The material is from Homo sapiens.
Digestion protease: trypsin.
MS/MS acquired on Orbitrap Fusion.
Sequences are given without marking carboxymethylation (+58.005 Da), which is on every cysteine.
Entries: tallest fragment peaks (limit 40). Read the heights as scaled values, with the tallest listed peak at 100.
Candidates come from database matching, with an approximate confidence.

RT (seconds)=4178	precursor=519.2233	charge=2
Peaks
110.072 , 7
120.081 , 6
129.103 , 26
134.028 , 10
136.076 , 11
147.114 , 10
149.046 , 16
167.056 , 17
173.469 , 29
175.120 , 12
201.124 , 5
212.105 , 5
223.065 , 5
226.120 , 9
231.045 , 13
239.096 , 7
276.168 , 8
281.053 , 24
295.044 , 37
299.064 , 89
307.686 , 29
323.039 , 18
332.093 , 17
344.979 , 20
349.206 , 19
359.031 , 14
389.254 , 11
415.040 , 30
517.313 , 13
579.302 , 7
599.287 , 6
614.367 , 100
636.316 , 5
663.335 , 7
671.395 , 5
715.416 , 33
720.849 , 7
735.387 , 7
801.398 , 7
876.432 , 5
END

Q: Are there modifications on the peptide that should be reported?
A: None.

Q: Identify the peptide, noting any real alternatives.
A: {"CCTPQLTR": "99%"}

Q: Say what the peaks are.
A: 134.028 = a1, 175.120 = y1, 226.120 = internal PQ, 276.168 = y2, 295.044 = a2, 307.686 = y5²⁺, 323.039 = b2, 349.206 = y6-H2O²⁺, 389.254 = y3, 517.313 = y4, 614.367 = y5, 715.416 = y6, 876.432 = y7

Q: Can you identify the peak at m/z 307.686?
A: The ion y5²⁺ gives the peak at m/z 307.686; it corresponds to the last 5 residues (PQLTR), charge 2+.

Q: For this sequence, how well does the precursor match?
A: Computed m/z 519.2232, giving +0.3 ppm error.

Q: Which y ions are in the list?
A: y1, y2, y3, y4, y5, y6 and y7.